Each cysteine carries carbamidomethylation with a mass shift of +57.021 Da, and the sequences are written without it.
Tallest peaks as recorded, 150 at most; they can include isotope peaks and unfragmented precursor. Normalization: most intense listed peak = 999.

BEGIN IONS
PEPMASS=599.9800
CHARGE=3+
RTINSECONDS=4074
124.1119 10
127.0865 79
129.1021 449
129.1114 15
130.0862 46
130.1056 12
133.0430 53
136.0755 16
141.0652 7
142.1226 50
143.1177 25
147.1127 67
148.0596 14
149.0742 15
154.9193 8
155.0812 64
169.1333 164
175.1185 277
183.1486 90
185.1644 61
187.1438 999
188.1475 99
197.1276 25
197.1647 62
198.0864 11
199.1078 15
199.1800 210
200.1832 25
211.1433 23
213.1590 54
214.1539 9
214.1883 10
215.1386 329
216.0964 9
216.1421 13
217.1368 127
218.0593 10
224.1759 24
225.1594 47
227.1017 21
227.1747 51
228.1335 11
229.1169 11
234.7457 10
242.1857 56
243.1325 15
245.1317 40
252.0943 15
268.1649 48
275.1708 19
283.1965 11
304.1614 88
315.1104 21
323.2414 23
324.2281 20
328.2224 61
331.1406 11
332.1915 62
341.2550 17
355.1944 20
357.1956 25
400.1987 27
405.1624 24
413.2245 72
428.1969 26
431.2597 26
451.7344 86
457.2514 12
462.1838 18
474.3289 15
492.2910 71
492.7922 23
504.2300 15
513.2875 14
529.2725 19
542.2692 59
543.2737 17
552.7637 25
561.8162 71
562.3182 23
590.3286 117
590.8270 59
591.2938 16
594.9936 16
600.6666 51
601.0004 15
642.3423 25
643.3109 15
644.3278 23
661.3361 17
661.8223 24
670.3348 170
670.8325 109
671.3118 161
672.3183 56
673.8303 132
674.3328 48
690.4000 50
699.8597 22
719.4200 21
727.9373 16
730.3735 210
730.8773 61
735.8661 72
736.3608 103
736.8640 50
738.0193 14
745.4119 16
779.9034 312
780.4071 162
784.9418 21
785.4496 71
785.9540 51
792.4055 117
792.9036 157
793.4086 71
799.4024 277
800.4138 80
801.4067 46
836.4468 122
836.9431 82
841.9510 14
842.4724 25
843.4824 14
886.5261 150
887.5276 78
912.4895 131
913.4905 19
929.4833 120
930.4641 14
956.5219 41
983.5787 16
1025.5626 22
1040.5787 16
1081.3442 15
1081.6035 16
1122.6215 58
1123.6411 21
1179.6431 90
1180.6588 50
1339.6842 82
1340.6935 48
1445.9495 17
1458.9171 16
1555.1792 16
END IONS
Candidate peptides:
* TILMCGPLIKEETHR 90%
Explained intensity: 53%
Backbone bonds with an ion: 12 of 14
Neutral mass: 1796.918 Da
Stretches of unproven order: T1-I2, T13-H14
Fragment matches: 175.1185 = y1; 413.2245 = y3; 542.2692 = y4; 671.3118 = y5; 799.4024 = y6; 400.1987 = y6^2; 912.4895 = y7; 1025.5626 = y8; 513.2875 = y8^2; 1122.6215 = y9; 561.8162 = y9^2; 1179.6431 = y10; 590.3286 = y10^2; 1339.6842 = y11; 670.3348 = y11^2; 735.8661 = y12^2; 792.4055 = y13^2; 215.1386 = b2; 328.2224 = b3; 661.3361 = y11-H2O^2; 661.8223 = y11-NH3^2; 197.1276 = b2-H2O; 187.1438 = a2; 127.0865 = int(GP-CO); 155.0812 = int(GP); 183.1486 = int(PL-CO); 199.1800 = int(IL-CO); 211.1433 = int(PL); 217.1368 = int(LM-CO); 218.0593 = int(CG); 227.1747 = int(IL); 242.1857 = int(IK); 245.1317 = int(LM); 268.1649 = int(GPL); 315.1104 = int(CGP); 324.2281 = int(PLI); 405.1624 = int(LMC); 428.1969 = int(CGPL); 462.1838 = int(LMCG); 133.0430 = immonium C(cam); 188.1475 = a2 M+1; 200.1832 = int(IL-CO) M+1; 216.1421 = b2 M+1; 543.2737 = y4 M+1; 562.3182 = y9^2 M+1; 590.8270 = y10^2 M+1; 670.8325 = y11^2 M+1; 672.3183 = y5 M+1; 792.9036 = y13^2 M+1; 793.4086 = y13^2 M+2; 913.4905 = y7 M+1; 1340.6935 = y11 M+1

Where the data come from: The biological source of the sample is Homo sapiens. Recorded for this sample: material: cultured cells; fraction: HILIC fraction 13. The sample was digested using trypsin. Fragmentation method: HCD.